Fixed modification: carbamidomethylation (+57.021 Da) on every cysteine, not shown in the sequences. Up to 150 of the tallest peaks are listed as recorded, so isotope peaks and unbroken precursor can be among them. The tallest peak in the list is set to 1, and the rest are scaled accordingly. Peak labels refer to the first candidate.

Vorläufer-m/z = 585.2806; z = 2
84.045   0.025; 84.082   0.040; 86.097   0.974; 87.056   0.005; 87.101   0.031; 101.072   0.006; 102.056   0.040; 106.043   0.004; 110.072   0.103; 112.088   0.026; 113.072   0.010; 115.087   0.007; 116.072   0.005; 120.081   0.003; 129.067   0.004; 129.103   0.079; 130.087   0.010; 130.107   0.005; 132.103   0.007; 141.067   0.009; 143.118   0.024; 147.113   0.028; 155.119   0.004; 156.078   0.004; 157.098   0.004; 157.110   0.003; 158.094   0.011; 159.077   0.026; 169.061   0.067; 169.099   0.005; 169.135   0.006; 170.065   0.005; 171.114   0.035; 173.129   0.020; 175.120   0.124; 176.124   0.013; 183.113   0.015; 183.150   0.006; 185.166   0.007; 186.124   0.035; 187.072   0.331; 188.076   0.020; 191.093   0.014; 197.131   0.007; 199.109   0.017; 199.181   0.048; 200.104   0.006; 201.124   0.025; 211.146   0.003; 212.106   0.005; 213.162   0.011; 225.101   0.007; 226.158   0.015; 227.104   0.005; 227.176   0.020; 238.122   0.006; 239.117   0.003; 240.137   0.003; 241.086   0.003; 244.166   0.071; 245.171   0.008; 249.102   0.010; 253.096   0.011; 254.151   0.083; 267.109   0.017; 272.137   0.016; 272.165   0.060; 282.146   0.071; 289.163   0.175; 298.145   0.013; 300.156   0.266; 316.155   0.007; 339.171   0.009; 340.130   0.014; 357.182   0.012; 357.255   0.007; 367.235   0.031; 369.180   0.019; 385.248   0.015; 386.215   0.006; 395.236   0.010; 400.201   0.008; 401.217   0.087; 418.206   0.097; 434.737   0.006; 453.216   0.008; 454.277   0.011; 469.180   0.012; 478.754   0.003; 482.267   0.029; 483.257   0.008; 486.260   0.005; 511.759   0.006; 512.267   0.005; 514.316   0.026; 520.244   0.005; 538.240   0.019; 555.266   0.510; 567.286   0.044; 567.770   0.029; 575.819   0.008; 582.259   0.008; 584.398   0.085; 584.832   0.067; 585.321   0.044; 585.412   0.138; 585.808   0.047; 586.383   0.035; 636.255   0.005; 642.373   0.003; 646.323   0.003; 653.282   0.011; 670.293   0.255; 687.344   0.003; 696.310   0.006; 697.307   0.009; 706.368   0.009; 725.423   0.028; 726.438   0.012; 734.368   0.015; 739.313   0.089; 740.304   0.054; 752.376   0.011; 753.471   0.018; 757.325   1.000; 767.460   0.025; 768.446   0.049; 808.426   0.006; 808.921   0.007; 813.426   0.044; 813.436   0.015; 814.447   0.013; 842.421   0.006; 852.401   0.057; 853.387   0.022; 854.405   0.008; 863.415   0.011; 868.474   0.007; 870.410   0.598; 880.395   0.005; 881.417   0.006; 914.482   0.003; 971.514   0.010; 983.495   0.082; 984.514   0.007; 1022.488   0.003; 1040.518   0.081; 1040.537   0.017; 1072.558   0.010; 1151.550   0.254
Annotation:
- 175.120: y1
- 289.163: y2
- 418.206: y3
- 555.266: y4
- 670.293: y5
- 757.325: y6
- 870.410: y7
- 983.495: y8
- 1040.518: y9
- 187.072: b2
- 300.156: b3
- 157.110: y1-H2O
- 158.094: y1-NH3
- 272.137: y2-NH3
- 538.240: y4-NH3
- 739.313: y6-H2O
- 740.304: y6-NH3
- 852.401: y7-H2O
- 853.387: y7-NH3
- 511.759: y9-H2O 2+
- 169.061: b2-H2O
- 282.146: b3-H2O
- 482.267: b5-H2O
- 102.056: a1
- 159.077: a2
- 272.165: a3
- 143.118: GL-CO internal
- 171.114: GL internal
- 173.129: LS-CO internal
- 183.113: LS-H2O internal
- 199.181: LL-CO internal
- 201.124: LS internal
- 225.101: DH-CO internal
- 227.176: LL internal
- 253.096: DH internal
- 267.109: HE internal
- 84.045: Imm-E-H2O
- 86.097: Imm-L/I
- 87.056: Imm-N
- 110.072: Imm-H
- 112.088: Imm-R-NH3
- 87.101: Imm-L/I M+1
- 170.065: b2-H2O M+1
- 176.124: y1 M+1
- 188.076: b2 M+1
ID: EGLLSDHENR
ID confidence: confident, 99%
Modifications: none; Molecular formula: C47H76N16O19; Error: -0.5 ppm; Share of listed intensity explained: 73%; Taxon: Streptomyces rimosus; Neutral mass: 1168.547 Da; Stretches of unproven order: none

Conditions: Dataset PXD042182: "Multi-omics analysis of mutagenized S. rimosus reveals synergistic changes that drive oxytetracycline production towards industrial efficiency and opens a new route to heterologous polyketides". Biological source: Streptomyces rimosus subsp. rimosus. Experimental condition: material: cells. The digesting enzyme was trypsin. Measured on Q Exactive HF. Multiply charged fragments may be listed at their singly charged m/z, since the data were charge-deconvoluted.